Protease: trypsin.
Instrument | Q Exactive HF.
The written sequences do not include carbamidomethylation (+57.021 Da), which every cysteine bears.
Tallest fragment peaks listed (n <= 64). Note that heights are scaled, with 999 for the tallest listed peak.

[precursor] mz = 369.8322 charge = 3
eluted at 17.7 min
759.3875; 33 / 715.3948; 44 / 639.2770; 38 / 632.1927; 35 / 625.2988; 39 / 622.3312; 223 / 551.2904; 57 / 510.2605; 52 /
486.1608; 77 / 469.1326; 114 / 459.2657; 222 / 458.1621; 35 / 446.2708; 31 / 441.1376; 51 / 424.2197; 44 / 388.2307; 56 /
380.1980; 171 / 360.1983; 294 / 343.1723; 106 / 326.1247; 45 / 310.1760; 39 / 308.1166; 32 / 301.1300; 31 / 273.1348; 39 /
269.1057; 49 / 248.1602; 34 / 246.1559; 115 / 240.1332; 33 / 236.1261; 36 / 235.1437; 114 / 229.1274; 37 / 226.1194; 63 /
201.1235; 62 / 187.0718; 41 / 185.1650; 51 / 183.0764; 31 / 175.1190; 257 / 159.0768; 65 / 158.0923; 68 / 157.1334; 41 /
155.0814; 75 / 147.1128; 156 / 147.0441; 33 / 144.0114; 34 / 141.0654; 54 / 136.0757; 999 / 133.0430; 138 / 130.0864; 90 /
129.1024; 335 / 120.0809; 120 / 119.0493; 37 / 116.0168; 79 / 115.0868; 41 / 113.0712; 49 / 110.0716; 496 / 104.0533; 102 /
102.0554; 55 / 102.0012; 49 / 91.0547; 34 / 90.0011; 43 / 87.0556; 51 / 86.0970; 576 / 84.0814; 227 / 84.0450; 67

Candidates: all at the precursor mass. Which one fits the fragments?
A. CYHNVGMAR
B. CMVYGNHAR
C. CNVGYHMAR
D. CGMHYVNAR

D, peptide CGMHYVNAR. Count the b and y ions that match: 2 for A, 2 for B, 2 for C and 8 for D.

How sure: 0.99
Peak annotations:
- imm. Y, 136.0757
- imm. H, 110.0716
- y3, 360.1983
- y1, 175.1190
- y5, 622.3312
- y4, 459.2657
- y6^2, 380.1980
- a1, 133.0430
- y2, 246.1559
- y3-NH3, 343.1723
- imm. M, 104.0533
- b4, 486.1608
- y1-NH3, 158.0923
- imm. N, 87.0556
- internal MH, 269.1057
- internal HY-CO, 273.1348
- y2-NH3, 229.1274
- a4, 458.1621
- y6, 759.3875
- internal HY, 301.1300